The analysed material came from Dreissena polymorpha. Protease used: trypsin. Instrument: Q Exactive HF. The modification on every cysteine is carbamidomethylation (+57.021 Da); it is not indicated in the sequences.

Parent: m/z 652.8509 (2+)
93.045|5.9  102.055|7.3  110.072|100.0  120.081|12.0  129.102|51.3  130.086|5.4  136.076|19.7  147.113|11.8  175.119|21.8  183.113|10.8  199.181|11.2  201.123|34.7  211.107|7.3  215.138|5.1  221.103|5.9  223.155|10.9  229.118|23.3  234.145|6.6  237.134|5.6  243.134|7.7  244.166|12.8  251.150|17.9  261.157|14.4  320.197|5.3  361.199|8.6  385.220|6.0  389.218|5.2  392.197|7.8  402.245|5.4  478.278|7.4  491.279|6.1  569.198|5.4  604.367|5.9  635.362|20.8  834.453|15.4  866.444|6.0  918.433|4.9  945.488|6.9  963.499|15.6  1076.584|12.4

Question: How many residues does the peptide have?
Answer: The peptide has 11 residues.

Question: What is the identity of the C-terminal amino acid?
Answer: Residue: lysine (K).

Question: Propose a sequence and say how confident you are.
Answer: EVIETELKESK (prob. 0.99)

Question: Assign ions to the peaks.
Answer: 129.102: y1-H2O+; 201.123: a2+; 229.118: b2+; 963.499: y8+; 834.453: y7+; 1076.584: y9+; 147.113: y1+; 102.055: a1+; 211.107: b2-H2O+; 945.488: y8-H2O+; 234.145: y2+; 491.279: y4+; 604.367: y5+; 130.086: y1-NH3+

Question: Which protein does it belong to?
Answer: ALIX V-shaped domain-containing protein (DPMN_056792, A0A9D4HTJ0), residues 229 to 239.

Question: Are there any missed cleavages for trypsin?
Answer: Missed cleavages: 1; C-terminal to K8.

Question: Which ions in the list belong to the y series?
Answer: y1, y2, y4, y5, y7, y8 and y9.